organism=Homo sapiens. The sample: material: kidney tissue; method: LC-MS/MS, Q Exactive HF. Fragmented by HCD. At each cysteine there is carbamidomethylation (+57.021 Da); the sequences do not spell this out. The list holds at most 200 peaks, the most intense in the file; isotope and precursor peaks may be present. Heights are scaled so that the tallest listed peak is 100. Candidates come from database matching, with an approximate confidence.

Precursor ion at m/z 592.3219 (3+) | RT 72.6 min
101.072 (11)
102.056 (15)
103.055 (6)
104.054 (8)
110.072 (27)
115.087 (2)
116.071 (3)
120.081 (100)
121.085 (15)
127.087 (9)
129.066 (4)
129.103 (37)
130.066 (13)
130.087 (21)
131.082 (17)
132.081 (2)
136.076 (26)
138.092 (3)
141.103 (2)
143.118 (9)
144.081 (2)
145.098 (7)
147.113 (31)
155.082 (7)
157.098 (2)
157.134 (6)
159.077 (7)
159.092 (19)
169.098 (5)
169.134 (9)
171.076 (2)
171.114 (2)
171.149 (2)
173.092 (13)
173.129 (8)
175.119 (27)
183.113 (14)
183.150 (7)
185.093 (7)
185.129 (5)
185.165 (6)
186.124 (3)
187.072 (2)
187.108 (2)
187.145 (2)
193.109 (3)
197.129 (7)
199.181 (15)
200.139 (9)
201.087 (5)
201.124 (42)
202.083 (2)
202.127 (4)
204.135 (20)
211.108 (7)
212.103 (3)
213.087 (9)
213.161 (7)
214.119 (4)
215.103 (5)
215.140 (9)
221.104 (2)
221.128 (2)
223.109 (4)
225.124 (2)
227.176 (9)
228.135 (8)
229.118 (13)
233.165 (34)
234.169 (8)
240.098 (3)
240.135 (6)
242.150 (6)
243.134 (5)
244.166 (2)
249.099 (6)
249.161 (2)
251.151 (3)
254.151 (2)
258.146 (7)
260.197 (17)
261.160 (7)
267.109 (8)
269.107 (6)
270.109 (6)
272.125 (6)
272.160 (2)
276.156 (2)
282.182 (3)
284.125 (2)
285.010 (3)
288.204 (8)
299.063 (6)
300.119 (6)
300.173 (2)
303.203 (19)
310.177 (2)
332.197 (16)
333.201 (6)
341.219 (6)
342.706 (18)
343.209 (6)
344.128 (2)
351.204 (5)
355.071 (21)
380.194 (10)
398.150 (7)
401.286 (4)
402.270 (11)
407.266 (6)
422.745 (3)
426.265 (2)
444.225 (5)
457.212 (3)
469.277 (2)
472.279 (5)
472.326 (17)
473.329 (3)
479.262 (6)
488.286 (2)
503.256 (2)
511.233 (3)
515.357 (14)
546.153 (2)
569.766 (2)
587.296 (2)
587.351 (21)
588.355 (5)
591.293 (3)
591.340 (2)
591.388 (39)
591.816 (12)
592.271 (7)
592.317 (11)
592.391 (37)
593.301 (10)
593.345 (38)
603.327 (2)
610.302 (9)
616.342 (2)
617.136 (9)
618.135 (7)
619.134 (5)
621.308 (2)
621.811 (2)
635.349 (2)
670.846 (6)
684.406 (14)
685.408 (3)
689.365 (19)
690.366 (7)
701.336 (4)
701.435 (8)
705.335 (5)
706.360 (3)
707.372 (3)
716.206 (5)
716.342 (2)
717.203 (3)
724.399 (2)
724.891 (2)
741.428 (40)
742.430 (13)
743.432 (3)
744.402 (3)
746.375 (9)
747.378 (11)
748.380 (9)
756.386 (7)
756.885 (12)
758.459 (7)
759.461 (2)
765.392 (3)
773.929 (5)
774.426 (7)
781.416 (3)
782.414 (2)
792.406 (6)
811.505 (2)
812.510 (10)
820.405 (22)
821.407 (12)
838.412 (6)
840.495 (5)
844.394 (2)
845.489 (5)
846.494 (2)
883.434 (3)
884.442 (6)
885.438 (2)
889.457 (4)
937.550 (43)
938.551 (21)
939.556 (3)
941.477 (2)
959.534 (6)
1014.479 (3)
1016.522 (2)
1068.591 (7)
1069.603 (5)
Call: Q[+0.9840]VVLEHMPVGPDAILR [almost certain, 99%]
PTMs: deamidation on Q1
Cleavages seen: 13 of 15
Neutral mass: 1773.944 Da
Order taken from the database: Q1-V2, L4-E5
Fragment ions: 175.119 is y1; 288.204 is y2; 401.286 is y3; 472.326 is y4; 587.351 is y5; 684.406 is y6; 342.706 is y6(2+); 741.428 is y7; 840.495 is y8; 937.550 is y9; 469.277 is y9(2+); 1068.591 is y10; 603.327 is y11(2+); 724.399 is y13(2+); 773.929 is y14(2+); 229.118 is b2; 707.372 is b6; 838.412 is b7; 211.108 is b2-H2O; 310.177 is b3-H2O; 689.365 is b6-H2O; 820.405 is b7-H2O; 1016.522 is b9-H2O; 792.406 is b15-NH3(2+); 102.056 is a1; 201.124 is a2; 254.151 is PVG internal; 270.109 is GPD internal; 284.125 is PDA internal; 351.204 is PVGP internal; 380.194 is LEH internal; 398.150 is EHM internal; 479.262 is VLEH internal; 511.233 is LEHM internal; 104.054 is imm(M); 110.072 is imm(H); 202.127 is a2+i; 343.209 is y6(2+)+i; 473.329 is y4+i; 588.355 is y5+i; 685.408 is y6+i; 690.366 is b6-H2O+i; 742.430 is y7+i; 743.432 is y7+2i; 774.426 is y14(2+)+i; 821.407 is b7-H2O+i; 938.551 is y9+i; 939.556 is y9+2i; 1069.603 is y10+i